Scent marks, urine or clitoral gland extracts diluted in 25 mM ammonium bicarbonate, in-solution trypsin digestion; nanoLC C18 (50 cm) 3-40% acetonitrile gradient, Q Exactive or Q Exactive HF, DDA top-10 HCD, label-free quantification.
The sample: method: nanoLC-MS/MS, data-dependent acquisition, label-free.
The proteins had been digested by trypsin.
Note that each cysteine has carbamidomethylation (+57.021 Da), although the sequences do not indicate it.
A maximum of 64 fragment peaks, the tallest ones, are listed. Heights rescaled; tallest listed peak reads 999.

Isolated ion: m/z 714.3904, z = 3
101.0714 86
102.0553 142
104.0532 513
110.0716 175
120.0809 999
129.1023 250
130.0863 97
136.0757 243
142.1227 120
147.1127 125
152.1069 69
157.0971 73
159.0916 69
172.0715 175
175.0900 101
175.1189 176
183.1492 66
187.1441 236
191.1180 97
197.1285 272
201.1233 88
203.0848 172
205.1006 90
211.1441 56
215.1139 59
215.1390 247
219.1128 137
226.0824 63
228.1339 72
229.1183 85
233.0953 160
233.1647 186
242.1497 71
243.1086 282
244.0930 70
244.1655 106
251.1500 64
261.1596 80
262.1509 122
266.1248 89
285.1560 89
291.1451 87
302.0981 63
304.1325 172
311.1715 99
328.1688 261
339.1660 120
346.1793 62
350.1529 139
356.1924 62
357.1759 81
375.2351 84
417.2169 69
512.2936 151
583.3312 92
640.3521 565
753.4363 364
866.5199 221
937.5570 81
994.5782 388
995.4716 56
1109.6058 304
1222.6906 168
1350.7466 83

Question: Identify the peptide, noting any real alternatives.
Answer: LTMAFLNGALDGALLGAHLSR (prob. 99%)

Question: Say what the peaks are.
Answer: 104.0532: imm(M); 110.0716: imm(H); 120.0809: imm(F); 172.0715: internal-NG; 175.0900: internal-MA-CO; 175.1189: y1; 187.1441: a2; 191.1180: internal-AF-CO; 197.1285: b2-H2O; 201.1233: internal-LS; 203.0848: internal-MA; 205.1006: internal-TM-CO; 215.1390: b2; 219.1128: internal-AF; 228.1339: internal-LN; 229.1183: internal-LD; 233.0953: internal-TM; 233.1647: internal-FL-CO; 242.1497: internal-GAL; 243.1086: internal-NGA; 244.0930: internal-DGA; 251.1500: internal-HL; 261.1596: internal-FL; 262.1509: y2; 266.1248: internal-GAH; 285.1560: internal-LNG; 304.1325: internal-TMA; 328.1688: b3-H2O; 346.1793: b3; 350.1529: internal-MAF; 356.1924: internal-LNGA; 357.1759: internal-GALD; 375.2351: y3; 417.2169: b4; 512.2936: y4; 583.3312: y5; 640.3521: y6; 753.4363: y7; 866.5199: y8; 937.5570: y9; 994.5782: y10; 1109.6058: y11; 1222.6906: y12; 1350.7466: y14